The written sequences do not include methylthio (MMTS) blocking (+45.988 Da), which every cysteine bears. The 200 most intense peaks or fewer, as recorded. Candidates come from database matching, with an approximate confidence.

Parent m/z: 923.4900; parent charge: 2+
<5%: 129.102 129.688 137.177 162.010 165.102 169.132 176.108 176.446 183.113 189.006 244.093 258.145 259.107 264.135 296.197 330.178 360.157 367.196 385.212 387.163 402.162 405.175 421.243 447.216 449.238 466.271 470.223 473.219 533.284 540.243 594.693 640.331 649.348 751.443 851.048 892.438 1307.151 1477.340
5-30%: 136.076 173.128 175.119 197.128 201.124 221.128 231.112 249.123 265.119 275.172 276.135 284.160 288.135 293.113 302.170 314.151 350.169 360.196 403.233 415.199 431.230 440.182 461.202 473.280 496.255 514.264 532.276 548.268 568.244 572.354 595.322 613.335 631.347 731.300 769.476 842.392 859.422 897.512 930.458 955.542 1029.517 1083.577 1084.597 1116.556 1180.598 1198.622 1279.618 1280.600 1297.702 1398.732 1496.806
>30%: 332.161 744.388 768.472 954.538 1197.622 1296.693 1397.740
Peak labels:
175.119	y(1) +R
360.196	y(3) +NA
473.280	y(4) +L
572.354	y(5) +V
768.472	y(7) +PV
897.512	y(8) +E
954.538	y(9) +G
1083.577	y(10) +E
1197.622	y(11) +N
1296.693	y(12) +V
1397.740	y(13) +T
1496.806	y(14) +V
249.123	b(2) +FT
350.169	b(3) +T
449.238	b(4) +V
649.348	b(6) +TV
892.438	b(8) +NE
751.443	y(7)-NH3
1180.598	y(11)-NH3
640.331	y(12)-NH3^2
231.112	b(2)-H2O
332.161	b(3)-H2O
431.230	b(4)-H2O
532.276	b(5)-H2O
631.347	b(6)-H2O
221.128	a(2)
421.243	a(4)
169.132	internal PV-CO
173.128	internal TV-CO
183.113	internal TV-H2O
197.128	internal PV
201.124	internal TV
244.093	internal NE
284.160	internal TTV-H2O
296.197	internal PVV
302.170	internal TTV
533.284	b(5)-H2O 13C
769.476	y(7) 13C
955.542	y(9) 13C
1198.622	y(11) 13C
1297.702	y(12) 13C
Putative peptide: FTTVTVNEGEPVVLNAR
Confidence: 0.99
Runners-up: -
Molecular formula: C81H132N22O27
Precursor error: +1.2 ppm
Bonds covered: 13 of 16
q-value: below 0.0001
Neutral mass: 1844.965 Da
Probable second peptide in the scan: YEFQYSVADPVTGDQK [z=2] - y(2) 275.172, b(2) 293.113, b(3) 440.182, y(5) 548.268, b(5) 731.300, y(7) 744.388, y(10) 1029.517, y(11) 1116.556, y(12) 1279.618

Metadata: Organism of origin: Diaphorina citri. The peptides result from digestion with trypsin. Mass spectrometer used: Q Exactive.